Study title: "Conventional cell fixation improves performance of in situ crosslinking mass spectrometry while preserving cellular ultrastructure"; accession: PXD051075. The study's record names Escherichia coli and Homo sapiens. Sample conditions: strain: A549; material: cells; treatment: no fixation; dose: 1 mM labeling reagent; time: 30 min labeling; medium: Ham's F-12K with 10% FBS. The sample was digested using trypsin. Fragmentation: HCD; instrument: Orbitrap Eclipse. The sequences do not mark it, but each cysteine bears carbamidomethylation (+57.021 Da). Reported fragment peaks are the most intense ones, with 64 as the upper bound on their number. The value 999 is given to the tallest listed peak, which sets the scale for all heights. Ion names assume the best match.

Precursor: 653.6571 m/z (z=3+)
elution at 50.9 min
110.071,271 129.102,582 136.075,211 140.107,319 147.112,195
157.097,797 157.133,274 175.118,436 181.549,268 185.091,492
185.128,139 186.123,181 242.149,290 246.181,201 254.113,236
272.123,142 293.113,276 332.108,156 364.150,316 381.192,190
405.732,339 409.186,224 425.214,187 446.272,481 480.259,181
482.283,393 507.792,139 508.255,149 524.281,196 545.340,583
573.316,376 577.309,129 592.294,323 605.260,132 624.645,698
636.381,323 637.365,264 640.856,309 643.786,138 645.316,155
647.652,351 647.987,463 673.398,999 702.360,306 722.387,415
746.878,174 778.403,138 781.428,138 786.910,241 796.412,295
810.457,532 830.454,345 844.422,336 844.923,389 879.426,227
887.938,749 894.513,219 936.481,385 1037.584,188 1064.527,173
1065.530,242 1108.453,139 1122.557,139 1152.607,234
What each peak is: 175.12 is y1 +R; 446.27 is y3 +SK[Propionyl]; 545.34 is y4 +V; 673.40 is y5 +Q; 810.46 is y6 +H; 405.73 is y6²⁺; 1037.58 is y8 +NL; 1152.61 is y9 +D; 640.86 is y10²⁺ +K; 722.39 is y11²⁺ +Y; 786.91 is y12²⁺ +E; 844.42 is y13²⁺ +D; 887.94 is y14²⁺ +S; 592.29 is y14³⁺; 624.65 is y15³⁺ +P; 185.09 is b2 +SP; 272.12 is b3 +S; 643.79 is b11²⁺; 778.40 is y12-NH3²⁺; 879.43 is y14-NH3²⁺; 254.11 is b3-H2O; 157.10 is a2; 647.65 is prec-H2O³⁺; 293.11 is int(EY); 332.11 is int(SDE); 110.07 is imm(H); 136.08 is imm(Y); 647.99 is prec-H2O³⁺+i; 844.92 is y13²⁺+i
Likeliest peptide: SPSDEYKDNLHQVSK[Propionyl]R
Match confidence: 90%
Mass error: +0.1 ppm
Matched intensity: 57%
Backbone bonds with an ion: 13 of 15
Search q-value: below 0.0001
Order not shown by the fragments: N9-L10, S14-K15